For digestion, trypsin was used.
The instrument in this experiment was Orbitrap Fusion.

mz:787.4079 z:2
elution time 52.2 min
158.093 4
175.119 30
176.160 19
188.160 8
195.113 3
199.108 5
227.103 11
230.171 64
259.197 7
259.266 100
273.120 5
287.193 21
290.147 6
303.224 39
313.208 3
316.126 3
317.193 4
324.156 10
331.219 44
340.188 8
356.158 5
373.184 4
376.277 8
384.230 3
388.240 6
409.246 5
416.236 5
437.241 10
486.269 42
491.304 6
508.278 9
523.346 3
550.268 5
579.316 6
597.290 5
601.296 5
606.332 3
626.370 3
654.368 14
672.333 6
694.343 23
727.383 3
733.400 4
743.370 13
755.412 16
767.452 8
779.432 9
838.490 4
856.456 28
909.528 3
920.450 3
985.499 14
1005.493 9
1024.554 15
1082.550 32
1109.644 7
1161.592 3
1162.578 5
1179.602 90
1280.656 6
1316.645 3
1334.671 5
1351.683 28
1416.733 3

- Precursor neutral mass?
  1572.801 Da. Working: subtract the proton mass 1.00728 from the m/z, then multiply by 2.

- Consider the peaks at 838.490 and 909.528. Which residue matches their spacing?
  Observed difference: 71.038. Matching residue: alanine (A). Residue mass: 71.037.

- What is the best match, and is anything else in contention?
  (+229.16)-TPPELAADIM(+15.99)DR
Confidence: 99%

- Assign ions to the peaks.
    175.119 y1 +R
  290.147 y2 +D
  550.268 y4 +IM(+15.99)
  920.450 y8
  331.219 b1 +(+229.16)-T
  654.368 b4 +PPE
  767.452 b5 +L
  838.490 b6 +A
  909.528 b7 +A
  1024.554 b8 +D
  158.093 y1-NH3
  273.120 y2-NH3
  373.184 y3-CH4SO
  486.269 y4-CH4SO
  601.296 y5-CH4SO
  672.333 y6-CH4SO
  743.370 y7-CH4SO
  856.456 y8-CH4SO
  985.499 y9-CH4SO
  1082.550 y10-CH4SO
  1179.602 y11-CH4SO
  303.224 a1
  626.370 a4
  755.412 prec-CH4SO++
  324.156 int PPE
  340.188 int PEL
  437.241 int PPEL
  508.278 int PPELA
  579.316 int PPELAA
  597.290 int PELAAD
  230.171 tag ion

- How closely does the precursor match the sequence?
  From the calculated m/z, 787.4083, an error of -0.5 ppm follows.